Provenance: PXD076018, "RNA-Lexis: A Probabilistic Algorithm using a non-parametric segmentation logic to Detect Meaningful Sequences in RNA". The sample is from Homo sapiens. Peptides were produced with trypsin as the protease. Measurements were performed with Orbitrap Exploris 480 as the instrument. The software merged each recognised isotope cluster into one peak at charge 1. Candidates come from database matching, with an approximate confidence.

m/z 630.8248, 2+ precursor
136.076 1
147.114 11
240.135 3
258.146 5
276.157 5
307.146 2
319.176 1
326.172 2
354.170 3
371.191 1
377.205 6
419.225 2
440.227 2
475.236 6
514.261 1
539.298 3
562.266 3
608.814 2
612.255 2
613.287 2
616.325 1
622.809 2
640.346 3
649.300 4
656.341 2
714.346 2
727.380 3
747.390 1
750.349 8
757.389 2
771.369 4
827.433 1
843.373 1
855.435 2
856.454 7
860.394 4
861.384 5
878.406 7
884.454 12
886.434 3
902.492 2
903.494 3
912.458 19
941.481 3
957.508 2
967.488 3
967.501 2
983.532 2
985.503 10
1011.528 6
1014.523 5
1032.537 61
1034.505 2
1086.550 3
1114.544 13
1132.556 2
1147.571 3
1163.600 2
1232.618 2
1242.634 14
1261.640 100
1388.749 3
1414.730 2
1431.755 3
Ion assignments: 147.11 y1 +K | 276.16 y2 +E | 377.21 y3 +T | 747.39 y7 | 903.49 y8 +R | 1032.54 y9 +E | 1147.57 y10 +D | 514.26 b4 | 714.35 b6 +EA | 771.37 b7 +G | 884.45 b8 +I | 985.50 b9 +T | 1114.54 b10 +E | 258.15 y2-H2O | 1014.52 y9-H2O | 967.49 b9-H2O | 856.45 a8 | 957.51 a9 | 1086.55 a10
Peptide: LDEREAGITEK (confident)
Monoisotopic mass: 1259.6357 Da
Matched intensity: 39%
Cleavages seen: 9 of 10
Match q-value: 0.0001
Source protein: Triosephosphate isomerase (TPI1, P60174)
Taxon: Homo sapiens
Observed mass: 1259.635 Da